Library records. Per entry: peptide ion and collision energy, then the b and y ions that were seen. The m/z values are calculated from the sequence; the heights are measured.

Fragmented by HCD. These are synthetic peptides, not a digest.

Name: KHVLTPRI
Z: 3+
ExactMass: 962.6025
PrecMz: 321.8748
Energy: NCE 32
193.132:10% (y3++)
266.161:19% (b2)
288.203:8% (y2)
365.230:20% (b3)
385.256:100% (y3)
478.314:4% (b4)
486.303:24% (y4)
599.388:5% (y5)

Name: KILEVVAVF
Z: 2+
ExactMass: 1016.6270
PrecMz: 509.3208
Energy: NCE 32
166.086:100% (y1)
265.155:20% (y2)
341.729:6% (b6++)
355.270:3% (b3)
377.247:2% (b7++)
484.313:7% (b4)
583.381:31% (b5)
682.450:36% (b6)
753.487:73% (b7)
852.555:16% (b8)

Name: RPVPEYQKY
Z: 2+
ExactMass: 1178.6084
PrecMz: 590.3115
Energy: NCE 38
182.081:5% (y1)
225.645:2% (b4++)
254.161:9% (b2)
310.176:27% (y2)
353.230:37% (b3)
371.698:1% (b6++)
438.235:1% (y3)
450.282:2% (b4)
579.325:100% (b5)
601.298:1% (y4)
742.388:45% (b6)
827.393:2% (y6)
870.447:41% (b7)
998.542:3% (b8)

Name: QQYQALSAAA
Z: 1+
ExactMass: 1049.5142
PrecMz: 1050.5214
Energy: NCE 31
257.124:52% (b2)
420.188:100% (b3)
548.246:33% (b4)
619.283:54% (b5)
732.367:20% (b6)

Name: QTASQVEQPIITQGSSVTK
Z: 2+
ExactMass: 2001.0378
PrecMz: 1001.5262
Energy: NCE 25
230.114:6% (b2)
301.151:3% (b3)
388.183:6% (b4)
434.261:3% (y4)
516.241:7% (b5)
578.314:14% (y6)
615.310:14% (b6)
706.373:7% (y7)
744.352:13% (b7)
807.421:32% (y8)
872.411:19% (b8)
920.505:18% (y9)
1082.548:2% (b10)
1130.642:100% (y11)
1195.632:11% (b11)
1258.700:30% (y12)
1387.743:58% (y13)
1486.811:24% (y14)
1614.870:6% (y15)
1701.902:11% (y16)

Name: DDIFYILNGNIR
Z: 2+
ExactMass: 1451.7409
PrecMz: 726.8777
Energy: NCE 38
175.119:29% (y1)
231.061:39% (b2)
288.203:8% (y2)
344.145:80% (b3)
402.246:4% (y3)
459.267:33% (y4)
491.214:17% (b4)
573.310:53% (y5)
654.277:5% (b5)
669.364:9% (y11++)
686.394:100% (y6)
799.478:88% (y7)
962.542:90% (y8)
1109.610:47% (y9)

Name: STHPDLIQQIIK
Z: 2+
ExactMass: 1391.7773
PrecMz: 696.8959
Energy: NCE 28
147.113:13% (y1)
189.087:1% (b2)
260.197:17% (y2)
326.146:81% (b3)
373.281:5% (y3)
446.730:7% (b8++)
501.340:5% (y4)
510.759:12% (b9++)
534.327:13% (y9++)
538.226:4% (b5)
567.301:7% (b10++)
602.856:59% (y10++)
629.398:8% (y5)
651.310:6% (b6)
653.380:3% (y11++)
742.482:5% (y6)
764.394:9% (b7)
855.566:7% (y7)
892.452:5% (b8)
970.593:6% (y8)
1020.511:12% (b9)
1067.646:100% (y9)
1133.595:10% (b10)
1204.705:1% (y10)
1246.679:4% (b11)